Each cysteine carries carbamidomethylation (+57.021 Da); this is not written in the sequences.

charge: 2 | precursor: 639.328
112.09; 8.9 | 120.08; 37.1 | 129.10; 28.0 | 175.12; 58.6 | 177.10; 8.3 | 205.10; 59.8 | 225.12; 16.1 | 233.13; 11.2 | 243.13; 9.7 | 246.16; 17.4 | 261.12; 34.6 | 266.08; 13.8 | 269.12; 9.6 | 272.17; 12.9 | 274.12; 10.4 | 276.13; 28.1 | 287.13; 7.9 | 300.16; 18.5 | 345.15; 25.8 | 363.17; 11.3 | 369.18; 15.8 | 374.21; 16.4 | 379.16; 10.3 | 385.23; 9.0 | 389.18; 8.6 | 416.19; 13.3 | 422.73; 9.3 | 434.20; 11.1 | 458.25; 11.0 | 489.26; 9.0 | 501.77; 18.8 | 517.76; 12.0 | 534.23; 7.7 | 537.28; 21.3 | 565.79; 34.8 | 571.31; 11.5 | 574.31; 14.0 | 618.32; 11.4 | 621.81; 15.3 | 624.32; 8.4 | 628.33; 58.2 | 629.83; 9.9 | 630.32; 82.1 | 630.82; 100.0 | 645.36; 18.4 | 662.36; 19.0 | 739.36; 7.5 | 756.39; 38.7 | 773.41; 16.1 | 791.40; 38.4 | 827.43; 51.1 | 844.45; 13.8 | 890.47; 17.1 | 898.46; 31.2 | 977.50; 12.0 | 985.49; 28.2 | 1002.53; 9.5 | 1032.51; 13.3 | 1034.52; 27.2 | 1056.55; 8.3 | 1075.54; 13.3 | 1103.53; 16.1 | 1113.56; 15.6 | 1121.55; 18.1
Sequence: FGASAAQGWRAR (confidence 0.99)
Elemental formula: C56H84N20O15
Calculated mass: 1276.6425 Da
Explained intensity: 67%
Precursor neutral mass: 1276.641 Da
Peak identities:
112.09; 8.9 (imm. R-NH3) | 120.08; 37.1 (imm. F) | 129.10; 28.0 (unknown) | 175.12; 58.6 (y_1) | 177.10; 8.3 (a_2) | 205.10; 59.8 (b_2) | 225.12; 16.1 (unknown) | 233.13; 11.2 (unknown) | 243.13; 9.7 (unknown) | 246.16; 17.4 (y_2) | 261.12; 34.6 (unknown) | 266.08; 13.8 (unknown) | 269.12; 9.6 (unknown) | 272.17; 12.9 (unknown) | 274.12; 10.4 (unknown) | 276.13; 28.1 (b_3) | 287.13; 7.9 (int. GASA) | 300.16; 18.5 (unknown) | 345.15; 25.8 (b_4-H2O) | 363.17; 11.3 (b_4) | 369.18; 15.8 (unknown) | 374.21; 16.4 (unknown) | 379.16; 10.3 (unknown) | 385.23; 9.0 (y_3-NH3) | 389.18; 8.6 (unknown) | 416.19; 13.3 (b_5-H2O) | 422.73; 9.3 (y_7++) | 434.20; 11.1 (b_5) | 458.25; 11.0 (y_8++) | 489.26; 9.0 (unknown) | 501.77; 18.8 (y_9++) | 517.76; 12.0 (unknown) | 534.23; 7.7 (unknown) | 537.28; 21.3 (y_10++) | 565.79; 34.8 (y_11++) | 571.31; 11.5 (y_4-NH3) | 574.31; 14.0 (unknown) | 618.32; 11.4 (unknown) | 621.81; 15.3 (unknown) | 624.32; 8.4 (unknown) | 628.33; 58.2 (y_5-NH3) | 629.83; 9.9 (unknown) | 630.32; 82.1 (parent-H2O++) | 630.82; 100.0 (parent-NH3++) | 645.36; 18.4 (y_5) | 662.36; 19.0 (unknown) | 739.36; 7.5 (unknown) | 756.39; 38.7 (y_6-NH3) | 773.41; 16.1 (y_6) | 791.40; 38.4 (unknown) | 827.43; 51.1 (y_7-NH3) | 844.45; 13.8 (y_7) | 890.47; 17.1 (unknown) | 898.46; 31.2 (y_8-NH3) | 977.50; 12.0 (unknown) | 985.49; 28.2 (y_9-NH3) | 1002.53; 9.5 (y_9) | 1032.51; 13.3 (b_10) | 1034.52; 27.2 (unknown) | 1056.55; 8.3 (unknown) | 1075.54; 13.3 (a_11) | 1103.53; 16.1 (b_11) | 1113.56; 15.6 (y_11-NH3) | 1121.55; 18.1 (unknown)

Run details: Sample details: run type: standard. Fragmentation technique: HCD. These are synthetic peptides, not a digest.